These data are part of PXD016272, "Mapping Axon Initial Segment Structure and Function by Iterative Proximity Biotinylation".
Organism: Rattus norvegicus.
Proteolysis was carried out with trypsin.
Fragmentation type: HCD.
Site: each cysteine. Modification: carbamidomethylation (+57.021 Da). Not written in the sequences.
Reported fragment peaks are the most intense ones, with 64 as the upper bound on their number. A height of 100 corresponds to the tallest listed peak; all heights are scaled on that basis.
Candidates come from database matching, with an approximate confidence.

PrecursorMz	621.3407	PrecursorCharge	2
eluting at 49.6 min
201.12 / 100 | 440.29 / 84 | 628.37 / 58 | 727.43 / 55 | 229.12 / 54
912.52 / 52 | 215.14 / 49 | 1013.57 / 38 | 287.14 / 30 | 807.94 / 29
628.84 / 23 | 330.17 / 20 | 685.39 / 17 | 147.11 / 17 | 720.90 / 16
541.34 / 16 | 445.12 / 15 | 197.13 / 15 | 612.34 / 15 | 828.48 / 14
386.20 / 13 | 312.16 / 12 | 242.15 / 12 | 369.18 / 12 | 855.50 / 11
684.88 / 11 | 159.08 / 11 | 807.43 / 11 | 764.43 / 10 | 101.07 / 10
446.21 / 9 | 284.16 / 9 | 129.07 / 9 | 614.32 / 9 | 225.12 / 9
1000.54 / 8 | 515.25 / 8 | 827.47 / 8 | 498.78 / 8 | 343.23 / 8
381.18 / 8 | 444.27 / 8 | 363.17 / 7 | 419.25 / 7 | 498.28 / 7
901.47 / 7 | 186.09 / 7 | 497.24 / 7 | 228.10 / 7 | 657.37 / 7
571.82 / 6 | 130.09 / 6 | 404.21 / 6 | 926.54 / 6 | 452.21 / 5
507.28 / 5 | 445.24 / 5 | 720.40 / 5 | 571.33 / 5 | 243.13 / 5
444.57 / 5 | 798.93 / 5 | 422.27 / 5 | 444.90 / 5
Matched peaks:
  147.11 y1 +K
  343.23 y3 +PV
  440.29 y4 +P
  541.34 y5 +T
  628.37 y6 +S
  727.43 y7 +V
  855.50 y8 +Q
  912.52 y9 +G
  1013.57 y10 +T
  507.28 y10(2+)
  229.12 b2 +DL
  330.17 b3 +T
  515.25 b5 +GQ
  614.32 b6 +V
  130.09 y1-NH3
  419.25 y8-H2O(2+)
  498.28 y10-H2O(2+)
  498.78 y10-NH3(2+)
  312.16 b3-H2O
  369.18 b4-H2O
  497.24 b5-H2O
  201.12 a2
  612.34 p-H2O(2+)
  159.08 int. TG
  186.09 int. GQ
  197.13 int. PV
  215.14 int. LT
  287.14 int. TGQ
  386.20 int. TGQV
  101.07 Imm-Q
Possible sequences: {"DLTGQVSTPPVK": 0.99}
Mods: none | Elemental formula: C54H92N14O19 | Mass error: +0.4 ppm | Share of listed intensity explained: 70% | Bonds covered: 9 of 11 | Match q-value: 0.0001 | Protein: Microtubule-associated protein 1B (Map1b, P15205) | Location: 520-531 | Protein's organism: Rattus norvegicus | Observed mass: 1240.667 Da | Residues the ladder does not order: D1-L2, P10-V11